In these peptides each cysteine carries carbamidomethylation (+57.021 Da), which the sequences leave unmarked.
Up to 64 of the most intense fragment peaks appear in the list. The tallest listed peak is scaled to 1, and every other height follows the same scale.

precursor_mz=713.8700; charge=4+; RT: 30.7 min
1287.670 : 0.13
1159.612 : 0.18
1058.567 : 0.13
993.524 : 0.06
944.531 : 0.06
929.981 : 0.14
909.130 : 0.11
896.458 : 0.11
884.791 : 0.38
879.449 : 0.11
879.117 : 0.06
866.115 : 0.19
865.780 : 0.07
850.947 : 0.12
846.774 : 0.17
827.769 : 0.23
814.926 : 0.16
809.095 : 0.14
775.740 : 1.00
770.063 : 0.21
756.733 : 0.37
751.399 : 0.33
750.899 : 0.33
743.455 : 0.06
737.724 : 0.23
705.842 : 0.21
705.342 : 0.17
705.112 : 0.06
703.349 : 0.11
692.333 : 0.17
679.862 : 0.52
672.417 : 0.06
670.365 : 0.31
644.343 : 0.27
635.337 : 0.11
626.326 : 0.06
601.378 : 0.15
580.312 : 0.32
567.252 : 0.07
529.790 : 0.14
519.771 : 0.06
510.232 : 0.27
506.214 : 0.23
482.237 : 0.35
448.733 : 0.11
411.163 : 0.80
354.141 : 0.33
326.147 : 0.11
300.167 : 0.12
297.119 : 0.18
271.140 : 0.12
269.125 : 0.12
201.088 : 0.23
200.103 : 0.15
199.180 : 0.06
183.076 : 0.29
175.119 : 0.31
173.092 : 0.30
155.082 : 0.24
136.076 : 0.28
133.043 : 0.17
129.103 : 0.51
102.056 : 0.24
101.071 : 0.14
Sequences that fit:
* EAGGGGVGGPGAKSAAQAAAQTNSNAAGKQLR: 90%
Calculated monoisotopic mass: 2851.4285 Da | Precursor error: +7.8 ppm | Matched intensity: 70% | Protein: SERPINE1 mRNA-binding protein 1 (SERBP1, Q8NC51) | Observed mass: 2851.451 Da
Interpreted peaks:
1287.670 : 0.13 <y12+>
1159.612 : 0.18 <y11+>
1058.567 : 0.13 <y10+>
993.524 : 0.06 <y20++>
944.531 : 0.06 <y9+>
929.981 : 0.14 <?>
909.130 : 0.11 <?>
896.458 : 0.11 <?>
884.791 : 0.38 <y30+++>
879.449 : 0.11 <?>
879.117 : 0.06 <?>
866.115 : 0.19 <y29+++ iso1>
865.780 : 0.07 <y29+++>
850.947 : 0.12 <?>
846.774 : 0.17 <y28+++>
827.769 : 0.23 <y27+++>
814.926 : 0.16 <y16++>
809.095 : 0.14 <?>
775.740 : 1.00 <y25+++>
770.063 : 0.21 <?>
756.733 : 0.37 <y24+++>
751.399 : 0.33 <y15++ iso1>
750.899 : 0.33 <y15++>
743.455 : 0.06 <y7+>
737.724 : 0.23 <y23+++>
705.842 : 0.21 <?>
705.342 : 0.17 <?>
705.112 : 0.06 <?>
703.349 : 0.11 <b18-H2O++>
692.333 : 0.17 <?>
679.862 : 0.52 <y13++>
672.417 : 0.06 <y6+>
670.365 : 0.31 <?>
644.343 : 0.27 <y12++>
635.337 : 0.11 <y12-H2O++>
626.326 : 0.06 <?>
601.378 : 0.15 <y5+>
580.312 : 0.32 <y11++>
567.252 : 0.07 <b8-H2O+>
529.790 : 0.14 <y10++>
519.771 : 0.06 <?>
510.232 : 0.27 <b7-H2O+>
506.214 : 0.23 <?>
482.237 : 0.35 <?>
448.733 : 0.11 <?>
411.163 : 0.80 <b6-H2O+>
354.141 : 0.33 <b5-H2O+>
326.147 : 0.11 <?>
300.167 : 0.12 <?>
297.119 : 0.18 <b4-H2O+>
271.140 : 0.12 <AAQ internal>
269.125 : 0.12 <GGPG internal>
201.088 : 0.23 <b2+>
200.103 : 0.15 <AQ internal>
199.180 : 0.06 <?>
183.076 : 0.29 <b2-H2O+>
175.119 : 0.31 <y1+>
173.092 : 0.30 <a2+>
155.082 : 0.24 <GP internal>
136.076 : 0.28 <?>
133.043 : 0.17 <?>
129.103 : 0.51 <?>
102.056 : 0.24 <a1+>
101.071 : 0.14 <imm Q>

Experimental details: Taxonomy: Homo sapiens. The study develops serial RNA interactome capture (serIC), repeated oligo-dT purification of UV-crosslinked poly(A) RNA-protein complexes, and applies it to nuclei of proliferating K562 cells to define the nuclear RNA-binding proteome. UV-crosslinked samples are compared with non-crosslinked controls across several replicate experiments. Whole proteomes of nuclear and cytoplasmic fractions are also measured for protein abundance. The enzyme used for digestion was trypsin. Fragmented using HCD.